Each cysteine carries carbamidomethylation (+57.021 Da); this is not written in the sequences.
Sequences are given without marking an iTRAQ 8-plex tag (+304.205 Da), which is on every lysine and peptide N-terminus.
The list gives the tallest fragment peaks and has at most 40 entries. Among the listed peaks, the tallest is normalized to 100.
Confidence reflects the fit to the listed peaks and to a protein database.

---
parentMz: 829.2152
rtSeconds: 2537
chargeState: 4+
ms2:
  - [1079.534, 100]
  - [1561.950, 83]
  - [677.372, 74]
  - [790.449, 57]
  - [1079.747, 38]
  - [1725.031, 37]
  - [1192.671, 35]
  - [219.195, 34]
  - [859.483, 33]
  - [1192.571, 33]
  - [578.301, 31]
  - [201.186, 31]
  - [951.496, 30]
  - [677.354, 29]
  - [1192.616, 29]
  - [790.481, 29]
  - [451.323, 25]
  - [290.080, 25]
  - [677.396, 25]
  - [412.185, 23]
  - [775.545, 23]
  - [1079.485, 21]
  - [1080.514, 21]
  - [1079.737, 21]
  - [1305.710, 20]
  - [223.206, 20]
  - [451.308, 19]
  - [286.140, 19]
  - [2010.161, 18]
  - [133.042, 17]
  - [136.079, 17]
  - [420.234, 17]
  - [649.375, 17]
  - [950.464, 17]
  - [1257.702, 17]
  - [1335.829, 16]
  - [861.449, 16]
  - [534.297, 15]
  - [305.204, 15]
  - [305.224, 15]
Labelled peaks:
y1	451.32
y4	1079.74
y9	1561.95
y10	1725.03
b1	420.23
b3	578.30
b4	677.37
b5	790.45
b7	1079.53
b8	1192.62
b9	1305.71
internal-CE	290.08
internal-PEGQ	412.19
imm(C(cam))	133.04
Top hit: DGTVLCELINGLYPEGQAPVKK
Confidence in the match: 99%
Chemical formula: C127[13C]21H245N36[15N]3O43S; Monoisotopic mass: 3312.8520 Da; Error: -6.1 ppm; Matched intensity: 48%; Protein: Transgelin (TAGLN2, A0ABI7XMM5)

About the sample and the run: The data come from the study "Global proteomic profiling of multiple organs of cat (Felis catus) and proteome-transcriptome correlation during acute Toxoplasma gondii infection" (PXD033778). The analysed material came from Felis catus. Sample conditions: time: 7 days post-infection. Digestion was done with trypsin. Measurements were performed with TripleTOF 5600 as the instrument.